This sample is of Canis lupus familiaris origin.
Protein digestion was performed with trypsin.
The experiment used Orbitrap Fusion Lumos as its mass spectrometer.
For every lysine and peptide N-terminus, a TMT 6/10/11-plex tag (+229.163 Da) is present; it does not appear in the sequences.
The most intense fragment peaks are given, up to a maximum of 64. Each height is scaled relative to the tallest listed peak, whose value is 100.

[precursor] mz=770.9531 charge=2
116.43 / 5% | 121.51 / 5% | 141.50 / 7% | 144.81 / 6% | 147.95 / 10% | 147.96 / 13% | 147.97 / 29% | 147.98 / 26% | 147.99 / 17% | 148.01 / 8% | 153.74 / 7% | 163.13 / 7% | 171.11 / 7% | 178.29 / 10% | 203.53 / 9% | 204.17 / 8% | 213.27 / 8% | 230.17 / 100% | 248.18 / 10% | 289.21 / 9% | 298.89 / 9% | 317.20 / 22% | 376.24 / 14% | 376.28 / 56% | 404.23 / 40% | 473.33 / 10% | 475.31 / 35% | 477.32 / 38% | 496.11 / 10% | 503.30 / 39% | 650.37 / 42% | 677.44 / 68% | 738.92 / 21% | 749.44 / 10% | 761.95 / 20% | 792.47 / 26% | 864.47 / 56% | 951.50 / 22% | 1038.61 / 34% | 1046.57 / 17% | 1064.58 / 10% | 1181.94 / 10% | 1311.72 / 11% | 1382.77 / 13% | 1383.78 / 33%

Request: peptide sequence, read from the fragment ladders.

The neutral mass of the precursor (m/z 770.9531, 2+) is 1539.892 Da.

The y-ion series, read from the C-terminus, with a start of 19.018 (water plus a proton):
y1 376.28: +357.26 = K(+229.16)
y2 477.32: +101.04 = T
y4 677.44: +200.12 = possibly L/I + S, or T + V
y5 792.47: +115.03 = D
y7 1038.61: +246.14 = possibly F + V
What is left from the last y ion to MH+: 502.29 = possibly S + W, after taking off the terminal +229.16

b series, N-terminal residue first, counted from a proton (1.007):
b1 317.20: +316.19 = S with the terminal +229.16
b2 404.23: +87.03 = S
b3 503.30: +99.07 = V
b4 650.37: +147.07 = F
b5 749.44: +99.07 = V
b6 864.47: +115.03 = D
b7 951.50: +87.03 = S
b8 1064.58: +113.08 = L/I
Final b -> MH+ less water: 458.31 = possibly K(+229.16) + T

Assigned peptide SSVFVDSLTK, theoretical mass 1539.891 Da. Caveat: nothing in these steps tells L from I.

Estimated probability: 99%
What each peak is:
m/z 230.17: intact tag
m/z 677.44: y4
m/z 376.28: y1
m/z 864.47: b6
m/z 650.37: b4
m/z 404.23: b2
m/z 503.30: b3
m/z 477.32: y2
m/z 475.31: a3
m/z 1038.61: y7
m/z 792.47: y5
m/z 317.20: b1
m/z 951.50: b7
m/z 761.95: precursor-H2O 2+
m/z 1046.57: b8-H2O
m/z 376.24: a2
m/z 1064.58: b8
m/z 749.44: b5
m/z 289.21: a1